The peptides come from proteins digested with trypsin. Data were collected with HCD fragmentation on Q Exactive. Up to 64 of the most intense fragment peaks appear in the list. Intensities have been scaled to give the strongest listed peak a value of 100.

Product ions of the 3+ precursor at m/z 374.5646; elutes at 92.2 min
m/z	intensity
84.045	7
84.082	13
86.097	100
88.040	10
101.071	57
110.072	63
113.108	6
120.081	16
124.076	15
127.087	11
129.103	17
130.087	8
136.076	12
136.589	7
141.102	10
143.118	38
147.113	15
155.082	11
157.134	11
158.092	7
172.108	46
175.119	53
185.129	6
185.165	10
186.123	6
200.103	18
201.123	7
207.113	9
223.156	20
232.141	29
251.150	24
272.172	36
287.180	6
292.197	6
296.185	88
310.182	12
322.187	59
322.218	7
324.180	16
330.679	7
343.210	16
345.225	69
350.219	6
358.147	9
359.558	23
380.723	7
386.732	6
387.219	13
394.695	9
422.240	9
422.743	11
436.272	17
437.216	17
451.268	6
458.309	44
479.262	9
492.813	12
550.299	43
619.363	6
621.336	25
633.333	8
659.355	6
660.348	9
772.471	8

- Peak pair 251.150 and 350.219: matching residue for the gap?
  The interval measures 99.069 and matches valine (V), residue mass 99.068.

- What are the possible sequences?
  HLVEK[Carbamidomethyl]LLGR (confidence 0.90)

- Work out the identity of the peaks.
  84.045 imm. E-H2O, 86.097 imm. L/I, 110.072 imm. H, 158.092 y1-NH3, 175.119 y1, 223.156 a2, 232.141 y2, 251.150 b2, 322.218 y5^2, 324.180 b5-NH3^2, 345.225 y3, 350.219 b3, 380.723 b6-NH3^2, 436.272 y7^2, 451.268 a4, 458.309 y4, 479.262 b4, 492.813 y8^2, 772.471 y6

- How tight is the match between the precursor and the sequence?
  We calculate m/z 374.5645, so the error is +0.3 ppm.